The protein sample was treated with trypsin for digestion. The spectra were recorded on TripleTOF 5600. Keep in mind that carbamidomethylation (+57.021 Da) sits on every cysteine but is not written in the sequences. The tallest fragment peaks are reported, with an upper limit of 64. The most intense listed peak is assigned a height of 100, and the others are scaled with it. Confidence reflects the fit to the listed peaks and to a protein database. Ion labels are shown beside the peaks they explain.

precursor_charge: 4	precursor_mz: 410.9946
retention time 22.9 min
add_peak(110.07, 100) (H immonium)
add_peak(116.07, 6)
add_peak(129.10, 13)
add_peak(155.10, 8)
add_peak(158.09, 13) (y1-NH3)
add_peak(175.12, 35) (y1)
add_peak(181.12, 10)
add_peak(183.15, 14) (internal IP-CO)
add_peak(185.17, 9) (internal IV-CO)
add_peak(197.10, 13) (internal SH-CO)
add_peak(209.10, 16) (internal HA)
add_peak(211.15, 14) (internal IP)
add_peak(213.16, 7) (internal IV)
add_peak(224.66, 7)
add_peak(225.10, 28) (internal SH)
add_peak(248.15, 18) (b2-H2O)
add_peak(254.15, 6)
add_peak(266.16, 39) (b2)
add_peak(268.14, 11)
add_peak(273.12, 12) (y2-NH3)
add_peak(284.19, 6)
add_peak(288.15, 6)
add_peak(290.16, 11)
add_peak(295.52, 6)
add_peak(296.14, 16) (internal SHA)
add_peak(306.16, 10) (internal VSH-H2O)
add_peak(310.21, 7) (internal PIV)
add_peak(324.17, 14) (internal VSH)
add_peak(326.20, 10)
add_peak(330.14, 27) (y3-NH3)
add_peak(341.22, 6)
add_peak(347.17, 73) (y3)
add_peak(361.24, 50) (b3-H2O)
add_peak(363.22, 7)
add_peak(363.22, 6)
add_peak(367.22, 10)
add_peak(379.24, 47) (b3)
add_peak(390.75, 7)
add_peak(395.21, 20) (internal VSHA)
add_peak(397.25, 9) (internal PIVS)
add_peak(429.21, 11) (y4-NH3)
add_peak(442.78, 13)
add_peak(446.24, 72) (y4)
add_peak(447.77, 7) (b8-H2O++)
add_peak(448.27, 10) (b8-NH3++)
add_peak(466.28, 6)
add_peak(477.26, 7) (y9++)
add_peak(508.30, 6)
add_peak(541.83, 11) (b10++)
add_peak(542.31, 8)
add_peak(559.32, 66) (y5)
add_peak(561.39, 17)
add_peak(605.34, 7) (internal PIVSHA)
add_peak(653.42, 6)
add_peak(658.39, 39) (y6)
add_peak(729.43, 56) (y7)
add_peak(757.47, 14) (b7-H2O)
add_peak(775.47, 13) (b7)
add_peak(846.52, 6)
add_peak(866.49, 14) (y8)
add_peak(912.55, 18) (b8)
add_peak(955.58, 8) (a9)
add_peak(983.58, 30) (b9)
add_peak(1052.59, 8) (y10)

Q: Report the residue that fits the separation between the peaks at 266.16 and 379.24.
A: The match is leucine or isoleucine (L/I): gap 113.08, residue mass 113.08.

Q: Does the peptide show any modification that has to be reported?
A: Modifications to report: none.

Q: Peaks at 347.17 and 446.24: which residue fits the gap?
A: Gap: 99.07 | Match: valine (V) | Residue mass: 99.07

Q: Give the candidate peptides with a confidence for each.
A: {"HKIPIVSHAVLVGDR": "high"}

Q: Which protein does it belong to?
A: Long-chain-fatty-acid--CoA ligase ACSBG2 (ACSBG2, G1SYQ7), residues 555 to 569.

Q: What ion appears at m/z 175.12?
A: m/z 175.12: y1, the last residue (R), charge 1+.